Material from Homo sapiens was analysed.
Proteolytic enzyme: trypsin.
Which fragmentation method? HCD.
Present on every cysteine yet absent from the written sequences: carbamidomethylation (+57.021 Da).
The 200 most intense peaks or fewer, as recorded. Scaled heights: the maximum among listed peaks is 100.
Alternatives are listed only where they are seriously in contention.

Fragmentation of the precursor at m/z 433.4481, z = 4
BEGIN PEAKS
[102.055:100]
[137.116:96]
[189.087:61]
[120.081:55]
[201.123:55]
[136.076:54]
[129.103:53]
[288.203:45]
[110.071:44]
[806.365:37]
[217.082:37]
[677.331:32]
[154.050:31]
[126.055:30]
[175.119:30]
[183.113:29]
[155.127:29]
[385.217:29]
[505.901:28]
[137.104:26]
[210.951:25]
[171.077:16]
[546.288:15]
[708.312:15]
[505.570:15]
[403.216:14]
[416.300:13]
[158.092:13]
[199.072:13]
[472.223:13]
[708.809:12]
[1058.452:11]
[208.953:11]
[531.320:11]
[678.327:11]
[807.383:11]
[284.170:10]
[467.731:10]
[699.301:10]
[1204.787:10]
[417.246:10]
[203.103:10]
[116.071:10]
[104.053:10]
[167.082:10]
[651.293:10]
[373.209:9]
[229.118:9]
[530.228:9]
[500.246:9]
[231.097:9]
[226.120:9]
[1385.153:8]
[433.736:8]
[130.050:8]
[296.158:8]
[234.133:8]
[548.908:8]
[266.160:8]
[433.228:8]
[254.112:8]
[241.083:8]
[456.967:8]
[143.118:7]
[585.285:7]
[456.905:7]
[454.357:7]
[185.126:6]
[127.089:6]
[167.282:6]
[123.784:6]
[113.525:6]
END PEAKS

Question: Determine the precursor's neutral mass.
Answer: 1729.763 Da, from (m/z − 1.00728) × 4.

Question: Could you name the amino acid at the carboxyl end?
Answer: It is arginine (R).

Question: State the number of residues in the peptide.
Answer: It has 14 residues.

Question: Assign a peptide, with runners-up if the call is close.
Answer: SEVNDKN(+0.98)HEMEEIR [very likely] or SEVN(+0.98)DKNHEMEEIR [long shot]
These differ only in where the modification sits.

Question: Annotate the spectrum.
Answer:
m/z 102.055: imm(E)
m/z 104.053: imm(M)
m/z 110.071: imm(H)
m/z 158.092: y1-NH3
m/z 175.119: y1
m/z 189.087: a2
m/z 199.072: b2-H2O
m/z 217.082: b2
m/z 288.203: y2
m/z 417.246: y3
m/z 472.223: y7^2
m/z 505.570: y12^3
m/z 546.288: y4
m/z 651.293: y10^2
m/z 677.331: y5
m/z 699.301: y11-H2O^2
m/z 708.312: y11^2
m/z 708.809: y11^2 M+1
m/z 806.365: y6
m/z 1058.452: y8